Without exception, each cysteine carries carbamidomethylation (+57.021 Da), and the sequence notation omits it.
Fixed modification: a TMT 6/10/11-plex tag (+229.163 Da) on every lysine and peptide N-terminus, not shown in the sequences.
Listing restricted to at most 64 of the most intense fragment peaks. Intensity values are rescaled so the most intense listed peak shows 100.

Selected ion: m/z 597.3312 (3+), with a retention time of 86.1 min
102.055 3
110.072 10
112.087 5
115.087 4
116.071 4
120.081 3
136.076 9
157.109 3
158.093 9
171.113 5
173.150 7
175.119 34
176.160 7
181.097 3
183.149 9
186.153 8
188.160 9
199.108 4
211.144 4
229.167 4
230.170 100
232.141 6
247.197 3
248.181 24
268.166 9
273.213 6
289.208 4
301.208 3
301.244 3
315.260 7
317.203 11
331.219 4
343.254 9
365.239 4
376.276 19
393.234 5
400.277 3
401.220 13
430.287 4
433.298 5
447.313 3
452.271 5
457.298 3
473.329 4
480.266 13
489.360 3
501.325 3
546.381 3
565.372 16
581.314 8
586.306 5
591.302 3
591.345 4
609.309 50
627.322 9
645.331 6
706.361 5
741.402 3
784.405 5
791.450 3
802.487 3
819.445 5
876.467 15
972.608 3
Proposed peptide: SYEPLGLPTTGNRR
Conf.: 0.99
Close rivals: none in contention
PTMs: only the fixed ones
Precursor mass error: +1.8 ppm
Explained intensity: 59%
Backbone bonds with an ion: 9 of 13
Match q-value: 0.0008
Neutral mass: 1788.972 Da
Labelled peaks:
102.055 3 immonium E
110.072 10 ?
112.087 5 immonium R-NH3
115.087 4 ?
116.071 4 ?
120.081 3 ?
136.076 9 immonium Y
157.109 3 y1-H2O
158.093 9 y1-NH3
171.113 5 ?
173.150 7 ?
175.119 34 y1
176.160 7 ?
181.097 3 ?
183.149 9 ?
186.153 8 ?
188.160 9 ?
199.108 4 ?
211.144 4 ?
229.167 4 ?
230.170 100 cleaved tag
232.141 6 ?
247.197 3 ?
248.181 24 ?
268.166 9 int PLG
273.213 6 ?
289.208 4 a1
301.208 3 ?
301.244 3 ?
315.260 7 ?
317.203 11 b1
331.219 4 y2
343.254 9 ?
365.239 4 ?
376.276 19 ?
393.234 5 ?
400.277 3 ?
401.220 13 y7²⁺
430.287 4 ?
433.298 5 ?
447.313 3 ?
452.271 5 a2
457.298 3 ?
473.329 4 ?
480.266 13 b2
489.360 3 ?
501.325 3 ?
546.381 3 ?
565.372 16 ?
581.314 8 a3
586.306 5 y5-NH3
591.302 3 b3-H2O
591.345 4 y11²⁺
609.309 50 b3
627.322 9 int PTTGNR
645.331 6 ?
706.361 5 b4
741.402 3 ?
784.405 5 y7-NH3
791.450 3 a5
802.487 3 ?
819.445 5 b5
876.467 15 b6
972.608 3 ?

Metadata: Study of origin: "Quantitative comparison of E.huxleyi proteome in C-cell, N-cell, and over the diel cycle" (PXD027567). This one is from Emiliania huxleyi. Digest: trypsin. Note that the data were acquired on Q Exactive HF with HCD fragmentation.